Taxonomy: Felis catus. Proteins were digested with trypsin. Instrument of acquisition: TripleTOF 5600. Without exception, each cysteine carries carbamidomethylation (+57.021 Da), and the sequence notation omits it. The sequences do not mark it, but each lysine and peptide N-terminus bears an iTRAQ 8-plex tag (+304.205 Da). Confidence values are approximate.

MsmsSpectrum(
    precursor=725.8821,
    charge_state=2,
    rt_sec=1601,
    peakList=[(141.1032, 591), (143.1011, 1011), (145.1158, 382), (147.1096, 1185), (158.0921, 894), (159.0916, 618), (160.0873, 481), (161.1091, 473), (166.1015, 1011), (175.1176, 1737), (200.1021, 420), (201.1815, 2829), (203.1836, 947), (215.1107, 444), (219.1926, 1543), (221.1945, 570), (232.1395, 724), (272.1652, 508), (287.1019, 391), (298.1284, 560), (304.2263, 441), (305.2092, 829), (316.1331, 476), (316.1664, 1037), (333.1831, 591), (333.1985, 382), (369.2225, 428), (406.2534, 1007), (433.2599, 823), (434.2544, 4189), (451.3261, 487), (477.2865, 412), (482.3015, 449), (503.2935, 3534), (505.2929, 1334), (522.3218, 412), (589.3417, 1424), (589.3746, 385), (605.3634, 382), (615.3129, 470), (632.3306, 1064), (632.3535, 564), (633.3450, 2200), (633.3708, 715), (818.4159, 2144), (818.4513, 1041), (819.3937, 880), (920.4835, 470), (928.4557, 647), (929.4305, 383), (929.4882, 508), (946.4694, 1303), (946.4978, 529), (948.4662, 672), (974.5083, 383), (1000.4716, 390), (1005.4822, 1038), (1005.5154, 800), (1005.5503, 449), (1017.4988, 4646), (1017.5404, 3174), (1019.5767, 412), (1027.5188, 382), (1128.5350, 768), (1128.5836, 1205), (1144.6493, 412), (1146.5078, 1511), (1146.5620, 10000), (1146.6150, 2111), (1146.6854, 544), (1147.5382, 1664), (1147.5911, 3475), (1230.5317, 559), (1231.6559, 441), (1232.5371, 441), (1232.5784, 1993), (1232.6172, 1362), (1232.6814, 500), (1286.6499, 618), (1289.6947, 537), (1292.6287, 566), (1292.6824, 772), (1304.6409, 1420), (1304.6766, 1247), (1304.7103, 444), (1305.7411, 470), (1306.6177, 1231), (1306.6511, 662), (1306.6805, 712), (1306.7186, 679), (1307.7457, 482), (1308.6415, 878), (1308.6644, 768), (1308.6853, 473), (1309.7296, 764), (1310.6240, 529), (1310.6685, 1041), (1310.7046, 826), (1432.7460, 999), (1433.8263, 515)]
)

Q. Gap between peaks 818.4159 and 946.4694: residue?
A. It works out to 128.0535, which fits glutamine (Q) (residue mass 128.0586).

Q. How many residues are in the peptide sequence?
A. Its length is 10 residues.

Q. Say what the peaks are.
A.
mz,ion
175.1176,y_1 +R
232.1395,y_2 +G
333.1831,y_3 +T
503.2935,y_5 +GL
632.3306,y_6 +E
818.4159,y_7 +W
946.4694,y_8 +Q
1017.4988,y_9 +A
434.2544,b_1 +E
505.2929,b_2 +A
633.3450,b_3 +Q
948.4662,b_5 +WE
1005.4822,b_6 +G
158.0921,y_1-NH3
215.1107,y_2-NH3
316.1664,y_3-NH3
615.3129,y_6-NH3
928.4557,y_8-H2O
929.4305,y_8-NH3
1000.4716,y_9-NH3
406.2534,a_1
477.2865,a_2
605.3634,a_3
159.0916,immonium W
305.2092,intact tag

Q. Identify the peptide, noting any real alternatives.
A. {"EAQWEGLTGR": "very high"}

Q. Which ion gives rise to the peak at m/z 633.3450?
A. The ion b_3 gives the peak at m/z 633.3450; it corresponds to the first 3 residues (EAQ), charge 1+.